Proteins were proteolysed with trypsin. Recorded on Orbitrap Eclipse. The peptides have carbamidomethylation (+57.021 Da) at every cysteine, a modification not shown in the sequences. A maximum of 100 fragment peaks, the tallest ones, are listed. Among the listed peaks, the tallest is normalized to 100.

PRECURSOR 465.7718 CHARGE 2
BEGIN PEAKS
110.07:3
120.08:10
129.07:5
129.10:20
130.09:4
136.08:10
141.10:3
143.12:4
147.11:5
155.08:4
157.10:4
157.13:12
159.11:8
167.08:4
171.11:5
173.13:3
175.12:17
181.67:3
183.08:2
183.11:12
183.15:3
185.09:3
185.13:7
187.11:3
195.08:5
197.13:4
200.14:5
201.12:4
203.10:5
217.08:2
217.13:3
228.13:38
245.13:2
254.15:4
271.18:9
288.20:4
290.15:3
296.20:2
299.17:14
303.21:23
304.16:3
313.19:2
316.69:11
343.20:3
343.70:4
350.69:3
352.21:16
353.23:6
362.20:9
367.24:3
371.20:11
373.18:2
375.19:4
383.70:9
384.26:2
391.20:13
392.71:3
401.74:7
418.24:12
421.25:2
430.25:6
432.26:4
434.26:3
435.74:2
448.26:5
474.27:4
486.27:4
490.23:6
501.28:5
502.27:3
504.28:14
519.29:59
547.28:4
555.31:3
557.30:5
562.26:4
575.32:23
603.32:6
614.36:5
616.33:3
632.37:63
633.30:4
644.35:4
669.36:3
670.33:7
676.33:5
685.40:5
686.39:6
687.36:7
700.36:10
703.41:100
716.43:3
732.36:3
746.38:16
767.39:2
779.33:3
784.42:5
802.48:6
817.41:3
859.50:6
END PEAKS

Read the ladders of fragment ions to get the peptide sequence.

Neutral mass 929.529 Da (precursor m/z 465.7718, 2+).

y series, C-terminal end first, starting from the mass of water plus a proton (19.018):
y1 147.11: +128.09 = K
y2 303.21: +156.10 = R
y3 418.24: +115.03 = D
y4 519.29: +101.05 = T
y5 632.37: +113.08 = L/I
y6 703.41: +71.04 = A
y7 802.48: +99.07 = V
y8 859.50: +57.02 = G
MH+ - last y ion: 71.04 = A

b ions: N-terminus first, starting mass one proton (1.007):
b(n) 129.07: +128.06 = a gap, perhaps Q, or A + G
b(n) 228.13: +99.06 = V
b(n) 299.17: +71.04 = A

The match is the peptide AGVALTDRK. Its calculated mass is 929.529 Da. The ladders do not distinguish L from I.

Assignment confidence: 99%
Annotated peaks:
y6: 703.41
y5: 632.37
y4: 519.29
b3: 228.13
y2: 303.21
y1-H2O: 129.10
y6(2+): 352.21
b4: 299.17
internal AL-CO: 157.13
y3: 418.24
y5(2+): 316.69
a4: 271.18
y7(2+): 401.74
internal AL: 185.13
y8(2+): 430.25
y6-NH3: 686.39
y7: 802.48
y8: 859.50
a3: 200.14
y4-H2O: 501.28
b2: 129.07
y1: 147.11
y6-H2O: 685.40
y5-H2O: 614.36
internal VA: 171.11
y1-NH3: 130.09
internal LTDR: 486.27
internal VA-CO: 143.12
internal GV: 157.10
y6-H2O(2+): 343.20
y4-NH3: 502.27
internal TDR: 373.18
internal TD: 217.08
y8-H2O(2+): 421.25